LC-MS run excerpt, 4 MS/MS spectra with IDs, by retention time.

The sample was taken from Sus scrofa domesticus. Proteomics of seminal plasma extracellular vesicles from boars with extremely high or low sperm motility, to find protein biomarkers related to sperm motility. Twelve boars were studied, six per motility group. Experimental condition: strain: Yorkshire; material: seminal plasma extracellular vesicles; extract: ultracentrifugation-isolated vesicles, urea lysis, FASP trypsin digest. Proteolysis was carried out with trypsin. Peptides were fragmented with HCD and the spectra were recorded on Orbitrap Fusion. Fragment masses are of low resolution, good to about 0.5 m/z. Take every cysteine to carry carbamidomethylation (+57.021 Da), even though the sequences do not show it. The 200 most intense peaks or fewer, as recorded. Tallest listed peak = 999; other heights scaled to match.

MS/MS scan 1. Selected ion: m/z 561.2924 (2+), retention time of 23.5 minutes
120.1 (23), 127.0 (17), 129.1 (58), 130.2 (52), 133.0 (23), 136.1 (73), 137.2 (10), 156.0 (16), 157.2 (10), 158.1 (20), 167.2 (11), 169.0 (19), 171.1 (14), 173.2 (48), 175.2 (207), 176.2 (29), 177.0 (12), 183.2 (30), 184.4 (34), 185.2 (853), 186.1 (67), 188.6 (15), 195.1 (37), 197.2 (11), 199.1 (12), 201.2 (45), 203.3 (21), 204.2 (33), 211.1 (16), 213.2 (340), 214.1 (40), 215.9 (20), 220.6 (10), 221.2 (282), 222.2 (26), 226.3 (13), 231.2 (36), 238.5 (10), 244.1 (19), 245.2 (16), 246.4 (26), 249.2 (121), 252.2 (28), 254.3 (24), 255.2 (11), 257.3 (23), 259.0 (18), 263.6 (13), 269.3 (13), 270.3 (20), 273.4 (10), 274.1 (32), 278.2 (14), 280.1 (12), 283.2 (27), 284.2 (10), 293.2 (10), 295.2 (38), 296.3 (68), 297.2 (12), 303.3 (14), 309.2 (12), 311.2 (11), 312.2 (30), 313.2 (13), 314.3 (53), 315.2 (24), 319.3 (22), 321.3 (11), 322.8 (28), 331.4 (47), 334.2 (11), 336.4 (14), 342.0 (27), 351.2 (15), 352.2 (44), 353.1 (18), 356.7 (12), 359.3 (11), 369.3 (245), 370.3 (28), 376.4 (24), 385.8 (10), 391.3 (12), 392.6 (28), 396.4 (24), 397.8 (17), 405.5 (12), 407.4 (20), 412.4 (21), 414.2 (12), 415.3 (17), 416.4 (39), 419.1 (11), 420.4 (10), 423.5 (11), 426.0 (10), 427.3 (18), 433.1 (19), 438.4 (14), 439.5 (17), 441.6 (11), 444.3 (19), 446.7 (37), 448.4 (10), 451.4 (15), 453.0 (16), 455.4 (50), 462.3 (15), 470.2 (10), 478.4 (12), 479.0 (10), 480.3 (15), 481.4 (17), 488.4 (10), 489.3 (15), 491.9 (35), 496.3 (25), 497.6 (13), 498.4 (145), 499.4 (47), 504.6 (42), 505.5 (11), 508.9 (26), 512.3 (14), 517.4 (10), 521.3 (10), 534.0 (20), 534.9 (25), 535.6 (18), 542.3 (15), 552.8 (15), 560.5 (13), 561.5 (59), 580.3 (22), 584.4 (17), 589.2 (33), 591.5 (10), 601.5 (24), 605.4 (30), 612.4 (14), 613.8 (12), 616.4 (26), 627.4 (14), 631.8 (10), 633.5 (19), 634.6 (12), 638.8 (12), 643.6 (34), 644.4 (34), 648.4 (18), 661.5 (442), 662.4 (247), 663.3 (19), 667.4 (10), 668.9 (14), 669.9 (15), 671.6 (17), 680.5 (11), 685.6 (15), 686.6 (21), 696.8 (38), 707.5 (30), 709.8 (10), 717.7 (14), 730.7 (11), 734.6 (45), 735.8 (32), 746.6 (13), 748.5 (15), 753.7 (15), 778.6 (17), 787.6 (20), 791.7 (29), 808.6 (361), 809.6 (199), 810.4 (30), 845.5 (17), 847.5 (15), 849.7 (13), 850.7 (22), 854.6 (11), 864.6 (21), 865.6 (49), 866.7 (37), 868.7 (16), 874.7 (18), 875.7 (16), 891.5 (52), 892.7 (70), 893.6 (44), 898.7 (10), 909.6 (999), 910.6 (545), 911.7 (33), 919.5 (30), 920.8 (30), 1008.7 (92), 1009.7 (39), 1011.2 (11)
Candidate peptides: {"LVTFYEGHR": 0.99}
Residues the ladder does not order: none
Peak annotations: immonium F at 120.1 | immonium Y at 136.1 | y1 at 175.2 | a2 at 185.2 | b2 at 213.2 | y2-NH3 at 295.2 | b3-H2O at 296.3 | y2 at 312.2 | b3 at 314.3 | y3-NH3 at 352.2 | y3 at 369.3 | y3 13C at 370.3 | y4 at 498.4 | y4 13C at 499.4 | y5 at 661.5 | y5 13C at 662.4 | y6 at 808.6 | y6 13C at 809.6 | y7 at 909.6 | y7 13C at 910.6 | y8 at 1008.7 | y8 13C at 1009.7

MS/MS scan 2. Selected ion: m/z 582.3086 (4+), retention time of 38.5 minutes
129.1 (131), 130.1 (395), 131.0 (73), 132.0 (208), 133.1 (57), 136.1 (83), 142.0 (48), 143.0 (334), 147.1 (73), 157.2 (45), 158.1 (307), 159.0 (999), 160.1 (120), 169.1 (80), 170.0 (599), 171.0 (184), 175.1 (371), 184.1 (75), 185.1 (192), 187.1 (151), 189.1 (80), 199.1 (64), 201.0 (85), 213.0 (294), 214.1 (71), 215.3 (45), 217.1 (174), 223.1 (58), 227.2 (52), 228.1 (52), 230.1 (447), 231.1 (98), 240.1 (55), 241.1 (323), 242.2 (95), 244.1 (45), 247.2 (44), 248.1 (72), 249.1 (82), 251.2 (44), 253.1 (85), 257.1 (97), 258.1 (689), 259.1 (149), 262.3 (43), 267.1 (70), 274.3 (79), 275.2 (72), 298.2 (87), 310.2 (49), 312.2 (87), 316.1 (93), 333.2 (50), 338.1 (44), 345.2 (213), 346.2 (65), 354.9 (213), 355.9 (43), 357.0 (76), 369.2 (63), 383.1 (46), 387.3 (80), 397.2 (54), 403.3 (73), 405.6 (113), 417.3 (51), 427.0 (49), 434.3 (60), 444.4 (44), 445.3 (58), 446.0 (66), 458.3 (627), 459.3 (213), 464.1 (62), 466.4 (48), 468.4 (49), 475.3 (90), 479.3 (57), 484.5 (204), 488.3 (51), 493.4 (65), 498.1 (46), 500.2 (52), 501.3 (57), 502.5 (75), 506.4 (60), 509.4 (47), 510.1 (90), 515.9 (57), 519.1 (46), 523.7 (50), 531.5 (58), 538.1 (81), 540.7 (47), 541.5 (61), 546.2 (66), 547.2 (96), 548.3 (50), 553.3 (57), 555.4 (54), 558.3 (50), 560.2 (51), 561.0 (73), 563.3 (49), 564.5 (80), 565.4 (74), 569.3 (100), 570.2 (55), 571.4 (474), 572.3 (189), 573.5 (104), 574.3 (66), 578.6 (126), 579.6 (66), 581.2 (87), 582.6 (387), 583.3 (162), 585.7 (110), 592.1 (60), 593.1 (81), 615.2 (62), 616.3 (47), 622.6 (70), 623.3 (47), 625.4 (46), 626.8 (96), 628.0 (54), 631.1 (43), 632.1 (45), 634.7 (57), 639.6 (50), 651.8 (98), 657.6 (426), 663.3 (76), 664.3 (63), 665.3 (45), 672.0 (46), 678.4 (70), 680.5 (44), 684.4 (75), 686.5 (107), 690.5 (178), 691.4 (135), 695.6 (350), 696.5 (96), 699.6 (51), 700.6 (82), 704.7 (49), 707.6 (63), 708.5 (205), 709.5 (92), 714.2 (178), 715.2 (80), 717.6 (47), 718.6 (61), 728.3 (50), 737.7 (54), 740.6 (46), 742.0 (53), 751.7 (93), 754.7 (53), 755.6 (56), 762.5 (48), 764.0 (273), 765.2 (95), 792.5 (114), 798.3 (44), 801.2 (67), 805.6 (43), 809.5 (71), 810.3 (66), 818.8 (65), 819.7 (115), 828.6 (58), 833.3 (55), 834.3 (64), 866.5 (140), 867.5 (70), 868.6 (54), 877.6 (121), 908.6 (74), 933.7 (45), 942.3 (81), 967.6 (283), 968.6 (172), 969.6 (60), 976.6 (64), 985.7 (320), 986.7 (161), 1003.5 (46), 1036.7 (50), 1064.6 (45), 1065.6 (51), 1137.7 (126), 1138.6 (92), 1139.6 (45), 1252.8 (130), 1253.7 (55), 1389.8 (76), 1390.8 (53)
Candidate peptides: {"WAVSEVQHHDGITGTHILAVR": 0.99}
Residues the ladder does not order: W1-A2, V6-Q7, G11-I12, A19-V20
Peak annotations: y1-NH3 at 158.1 | immonium W at 159.0 | y1 at 175.1 | a2 at 230.1 | y2-NH3 at 257.1 | b2 at 258.1 | y3 at 345.2 | y4 at 458.3 | y4 13C at 459.3 | y9++ at 484.5 | y11++ at 569.3 | y5 at 571.4 | y5 13C at 572.3 | y12++ at 626.8 | y18+++ at 657.6 | y19+++ or y6-H2O at 690.5 | y13++ at 695.6 | y6 at 708.5 | y6 13C at 709.5 | y14++ at 764.0 | y7-NH3 at 792.5 | y7 at 809.5 | y8 at 866.5 | y8 13C at 867.5 | y16++ at 877.6 | y17++ at 942.3 | y9 at 967.6 | y9 13C at 968.6 | y18++ at 985.7 | y11 at 1137.7 | y11 13C at 1138.6 | y12 at 1252.8 | y12 13C at 1253.7

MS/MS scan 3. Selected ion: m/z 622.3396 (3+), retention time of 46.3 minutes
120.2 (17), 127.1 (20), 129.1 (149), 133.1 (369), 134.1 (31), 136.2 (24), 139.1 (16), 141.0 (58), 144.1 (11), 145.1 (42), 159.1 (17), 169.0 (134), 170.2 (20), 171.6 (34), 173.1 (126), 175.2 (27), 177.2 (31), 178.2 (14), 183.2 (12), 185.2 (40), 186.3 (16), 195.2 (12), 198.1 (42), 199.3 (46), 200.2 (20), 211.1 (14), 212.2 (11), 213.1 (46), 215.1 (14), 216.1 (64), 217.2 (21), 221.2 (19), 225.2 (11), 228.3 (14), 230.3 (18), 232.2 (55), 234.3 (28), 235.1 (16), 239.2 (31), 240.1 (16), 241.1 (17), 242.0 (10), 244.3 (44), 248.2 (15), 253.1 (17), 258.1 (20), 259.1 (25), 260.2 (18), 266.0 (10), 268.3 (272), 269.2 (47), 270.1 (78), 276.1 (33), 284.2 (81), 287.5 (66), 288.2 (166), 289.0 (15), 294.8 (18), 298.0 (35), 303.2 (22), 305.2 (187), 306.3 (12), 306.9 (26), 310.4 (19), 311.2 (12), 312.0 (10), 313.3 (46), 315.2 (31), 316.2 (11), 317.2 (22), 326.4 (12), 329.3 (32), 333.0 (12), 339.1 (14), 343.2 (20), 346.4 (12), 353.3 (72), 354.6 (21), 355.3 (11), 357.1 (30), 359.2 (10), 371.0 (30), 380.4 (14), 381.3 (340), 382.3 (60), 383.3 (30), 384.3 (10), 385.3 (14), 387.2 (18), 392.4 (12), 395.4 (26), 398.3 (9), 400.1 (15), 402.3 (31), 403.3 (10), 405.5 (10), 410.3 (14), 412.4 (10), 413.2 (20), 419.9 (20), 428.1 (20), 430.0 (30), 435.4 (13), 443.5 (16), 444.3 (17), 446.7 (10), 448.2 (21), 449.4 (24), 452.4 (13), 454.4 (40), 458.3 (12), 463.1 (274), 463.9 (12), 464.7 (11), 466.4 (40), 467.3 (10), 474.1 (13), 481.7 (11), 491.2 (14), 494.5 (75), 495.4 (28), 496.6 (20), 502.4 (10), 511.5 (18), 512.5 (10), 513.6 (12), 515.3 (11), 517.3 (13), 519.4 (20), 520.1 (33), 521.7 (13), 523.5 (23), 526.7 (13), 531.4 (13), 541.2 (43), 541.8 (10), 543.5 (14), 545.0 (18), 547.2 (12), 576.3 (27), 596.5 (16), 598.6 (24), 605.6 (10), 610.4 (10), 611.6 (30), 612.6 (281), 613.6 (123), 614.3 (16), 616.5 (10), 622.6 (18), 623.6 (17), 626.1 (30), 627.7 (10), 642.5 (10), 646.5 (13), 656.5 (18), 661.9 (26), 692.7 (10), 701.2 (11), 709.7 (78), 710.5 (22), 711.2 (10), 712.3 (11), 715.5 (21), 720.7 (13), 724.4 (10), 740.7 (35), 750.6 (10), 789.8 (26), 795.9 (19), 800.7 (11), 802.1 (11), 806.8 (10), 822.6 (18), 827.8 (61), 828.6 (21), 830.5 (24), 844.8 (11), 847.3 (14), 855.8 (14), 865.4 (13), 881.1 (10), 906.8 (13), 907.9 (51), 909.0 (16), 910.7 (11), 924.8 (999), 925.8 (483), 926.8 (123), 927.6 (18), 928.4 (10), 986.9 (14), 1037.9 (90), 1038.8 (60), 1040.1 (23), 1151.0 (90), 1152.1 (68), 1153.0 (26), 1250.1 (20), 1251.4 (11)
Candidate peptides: {"DGDCPAVLIPSKPLVQR": 0.99}
Residues the ladder does not order: D1-G2, P5-V7, P13-L14, V15-Q16
Peak annotations: b2 at 173.1 | y1 at 175.2 | b3 at 288.2 | y3 at 402.3 | y3 13C at 403.3 | b4 at 448.2 | y8++ at 463.1 | y5 at 612.6 | y5 13C at 613.6 | y13++ at 709.7 | b7 at 715.5 | y6 at 740.7 | y14++ at 789.8 | y7 at 827.8 | y8 at 924.8 | y8 13C at 925.8 | y9 at 1037.9 | y10 at 1151.0 | y10 13C at 1152.1

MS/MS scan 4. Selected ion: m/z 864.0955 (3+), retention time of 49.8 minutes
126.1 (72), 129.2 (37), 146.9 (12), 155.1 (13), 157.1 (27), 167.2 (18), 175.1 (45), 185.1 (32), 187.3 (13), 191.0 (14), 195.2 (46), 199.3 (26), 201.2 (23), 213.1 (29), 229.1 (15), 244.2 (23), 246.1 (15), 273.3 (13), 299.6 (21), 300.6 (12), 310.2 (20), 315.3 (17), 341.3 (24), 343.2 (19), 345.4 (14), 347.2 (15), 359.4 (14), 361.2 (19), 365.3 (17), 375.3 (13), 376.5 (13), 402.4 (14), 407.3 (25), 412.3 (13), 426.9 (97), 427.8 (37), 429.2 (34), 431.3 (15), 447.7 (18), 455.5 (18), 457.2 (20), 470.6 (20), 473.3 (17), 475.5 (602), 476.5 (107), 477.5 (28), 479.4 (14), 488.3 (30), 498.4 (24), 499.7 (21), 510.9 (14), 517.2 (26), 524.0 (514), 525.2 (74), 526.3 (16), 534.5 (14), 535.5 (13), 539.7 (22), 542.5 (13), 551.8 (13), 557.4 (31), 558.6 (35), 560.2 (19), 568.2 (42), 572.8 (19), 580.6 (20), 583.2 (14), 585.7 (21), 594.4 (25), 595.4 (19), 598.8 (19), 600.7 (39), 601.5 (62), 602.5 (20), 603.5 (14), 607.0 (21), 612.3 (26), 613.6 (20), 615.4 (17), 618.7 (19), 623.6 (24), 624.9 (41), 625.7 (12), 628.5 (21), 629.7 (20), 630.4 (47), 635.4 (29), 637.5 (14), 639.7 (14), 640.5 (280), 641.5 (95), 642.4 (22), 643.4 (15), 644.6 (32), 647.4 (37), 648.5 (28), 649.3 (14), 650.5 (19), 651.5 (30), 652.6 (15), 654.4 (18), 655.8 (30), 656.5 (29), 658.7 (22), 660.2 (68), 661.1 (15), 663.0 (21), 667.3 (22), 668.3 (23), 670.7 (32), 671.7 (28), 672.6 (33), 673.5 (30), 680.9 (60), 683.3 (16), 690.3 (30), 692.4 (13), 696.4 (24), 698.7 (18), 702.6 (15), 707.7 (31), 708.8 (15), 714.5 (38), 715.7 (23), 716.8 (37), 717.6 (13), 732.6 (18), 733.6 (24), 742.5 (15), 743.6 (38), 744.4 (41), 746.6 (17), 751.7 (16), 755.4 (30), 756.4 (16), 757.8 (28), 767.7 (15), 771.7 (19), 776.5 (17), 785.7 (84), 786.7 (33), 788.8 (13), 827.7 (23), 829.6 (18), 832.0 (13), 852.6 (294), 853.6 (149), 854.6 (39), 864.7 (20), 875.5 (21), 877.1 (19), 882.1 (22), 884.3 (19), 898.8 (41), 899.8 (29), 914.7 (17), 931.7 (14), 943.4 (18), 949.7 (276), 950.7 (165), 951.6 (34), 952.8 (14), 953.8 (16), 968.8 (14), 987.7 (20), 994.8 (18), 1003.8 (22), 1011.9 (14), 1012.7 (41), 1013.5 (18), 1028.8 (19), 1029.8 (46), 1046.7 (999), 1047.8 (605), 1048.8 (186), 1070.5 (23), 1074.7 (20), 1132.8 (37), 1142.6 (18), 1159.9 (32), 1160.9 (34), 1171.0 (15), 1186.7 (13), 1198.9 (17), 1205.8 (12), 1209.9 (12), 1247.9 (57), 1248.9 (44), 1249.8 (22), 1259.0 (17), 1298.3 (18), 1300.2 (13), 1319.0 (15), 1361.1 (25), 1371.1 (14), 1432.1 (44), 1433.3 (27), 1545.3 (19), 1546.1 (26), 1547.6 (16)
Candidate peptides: {"SSSTGNLLDKEDLALPPPDYGSASR": 0.99}
Residues the ladder does not order: S1-L7, L8-D9, L13-A14, Y20-R25
Peak annotations: y8++ at 426.9 | y9++ at 475.5 | y10++ at 524.0 | y6 at 640.5 | y6 13C at 641.5 | b7 at 647.4 | y7 at 755.4 | y7 13C at 756.4 | y15-H2O++ at 785.7 | y8 at 852.6 | y8 13C at 853.6 | b9 at 875.5 | y9 at 949.7 | y9 13C at 950.7 | b10 at 1003.8 | y10 at 1046.7 | y10 13C at 1047.8 | b11 at 1132.8 | y11 at 1159.9 | b12 at 1247.9 | b12 13C at 1248.9